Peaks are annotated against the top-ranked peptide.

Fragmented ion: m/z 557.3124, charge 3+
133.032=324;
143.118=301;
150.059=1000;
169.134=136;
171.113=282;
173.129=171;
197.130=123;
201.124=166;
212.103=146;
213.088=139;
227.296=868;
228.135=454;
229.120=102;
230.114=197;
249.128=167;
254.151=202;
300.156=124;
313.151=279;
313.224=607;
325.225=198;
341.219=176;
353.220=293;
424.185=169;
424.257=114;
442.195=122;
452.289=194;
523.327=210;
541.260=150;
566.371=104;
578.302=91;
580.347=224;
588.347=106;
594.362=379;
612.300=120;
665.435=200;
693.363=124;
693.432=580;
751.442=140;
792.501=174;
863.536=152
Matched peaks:
150.059 y1 +M
249.128 y2 +V
171.113 b2 +LG
228.135 b3 +G
341.219 b4 +I
594.362 b7 +PVG
693.432 b8 +V
792.501 b9 +V
863.536 b10 +A
143.118 a2
313.224 a4
566.371 a7
665.435 a8
254.151 PVG internal
300.156 AVE internal
353.220 PVGV internal
452.289 PVGVV internal
523.327 PVGVVA internal
Likeliest peptide: LGGIPVGVVAVETQTVM
Estimated probability: 0.99
Modified residues: none | Chemical formula: C74H128N18O23S | Explained intensity: 57% | Peptide ends: one end was not made by the enzyme | Order not shown by the fragments: L1-G2, P5-G7, V11-T15

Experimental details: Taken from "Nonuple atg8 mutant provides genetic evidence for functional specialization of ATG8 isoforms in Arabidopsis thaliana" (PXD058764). Sample from Arabidopsis thaliana. Proteins were proteolysed with trypsin. Instrument and fragmentation method: Orbitrap Exploris 480, HCD.